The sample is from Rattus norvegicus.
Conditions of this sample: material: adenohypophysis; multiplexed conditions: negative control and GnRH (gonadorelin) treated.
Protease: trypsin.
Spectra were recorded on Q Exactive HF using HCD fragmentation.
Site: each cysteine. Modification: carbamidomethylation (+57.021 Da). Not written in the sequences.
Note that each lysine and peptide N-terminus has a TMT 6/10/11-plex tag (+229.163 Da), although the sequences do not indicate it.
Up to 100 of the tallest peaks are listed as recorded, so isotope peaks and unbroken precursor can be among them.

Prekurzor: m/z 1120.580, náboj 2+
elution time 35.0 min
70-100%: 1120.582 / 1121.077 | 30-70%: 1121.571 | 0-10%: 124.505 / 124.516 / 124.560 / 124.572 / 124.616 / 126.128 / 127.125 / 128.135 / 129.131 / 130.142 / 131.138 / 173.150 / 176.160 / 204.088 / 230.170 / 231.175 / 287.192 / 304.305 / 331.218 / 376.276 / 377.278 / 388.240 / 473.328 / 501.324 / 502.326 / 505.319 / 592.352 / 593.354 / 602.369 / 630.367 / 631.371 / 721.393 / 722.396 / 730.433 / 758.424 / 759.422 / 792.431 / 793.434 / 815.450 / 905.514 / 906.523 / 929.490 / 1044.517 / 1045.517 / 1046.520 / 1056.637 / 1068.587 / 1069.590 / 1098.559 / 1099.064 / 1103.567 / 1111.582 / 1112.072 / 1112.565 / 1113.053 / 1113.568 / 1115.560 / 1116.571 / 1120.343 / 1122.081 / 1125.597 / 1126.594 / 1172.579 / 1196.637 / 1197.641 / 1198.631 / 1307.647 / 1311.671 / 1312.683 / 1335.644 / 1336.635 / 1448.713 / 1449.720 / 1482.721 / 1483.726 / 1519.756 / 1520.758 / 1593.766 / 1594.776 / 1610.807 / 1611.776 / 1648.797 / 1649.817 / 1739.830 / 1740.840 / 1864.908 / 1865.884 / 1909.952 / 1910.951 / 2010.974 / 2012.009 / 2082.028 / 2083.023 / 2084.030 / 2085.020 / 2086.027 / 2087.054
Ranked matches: {"TGLEQGNDAGYLAESEK": "99%"}
Modifications: only the fixed ones
Formula: C90[13C]8H156N22[15N]2O35
Bond coverage: 16 of 16
Protein match: Trifunctional enzyme subunit alpha, mitochondrial (Hadha, Q64428)
Matched peaks:
ion	m/z
tag reporter	126.128
tag reporter	127.125
tag reporter	128.135
tag reporter	129.131
tag reporter	130.142
tag reporter	131.138
whole tag	230.170
whole tag M+1	231.175
b1	331.218
y1	376.276
y1 M+1	377.278
b2	388.240
a3	473.328
b3	501.324
b3 M+1	502.326
y2	505.319
y3	592.352
y3 M+1	593.354
a4	602.369
b4	630.367
b4 M+1	631.371
y4	721.393
y4 M+1	722.396
a5	730.433
b5	758.424
b5 M+1	759.422
y5	792.431
y5 M+1	793.434
b6	815.450
y6	905.514
y6 M+1	906.523
b7	929.490
b8	1044.517
b8 M+1	1045.517
b8 M+2	1046.520
y7	1068.587
y7 M+1	1069.590
precursor-H2O²⁺	1111.582
precursor-NH3²⁺	1112.072
precursor-NH3²⁺ M+1	1112.565
b9	1115.560
b9 M+1	1116.571
precursor²⁺	1120.582
precursor²⁺ M+1	1121.077
precursor²⁺ M+2	1121.571
precursor²⁺ M+3	1122.081
y8	1125.597
y8 M+1	1126.594
b10	1172.579
y9	1196.637
y9 M+1	1197.641
a11	1307.647
y10	1311.671
y10 M+1	1312.683
b11	1335.644
b12	1448.713
b12 M+1	1449.720
y12	1482.721
y12 M+1	1483.726
b13	1519.756
b13 M+1	1520.758
y13-NH3	1593.766
y13-NH3 M+1	1594.776
y13	1610.807
b14	1648.797
y14	1739.830
y14 M+1	1740.840
b16	1864.908
y16	1909.952
y16 M+1	1910.951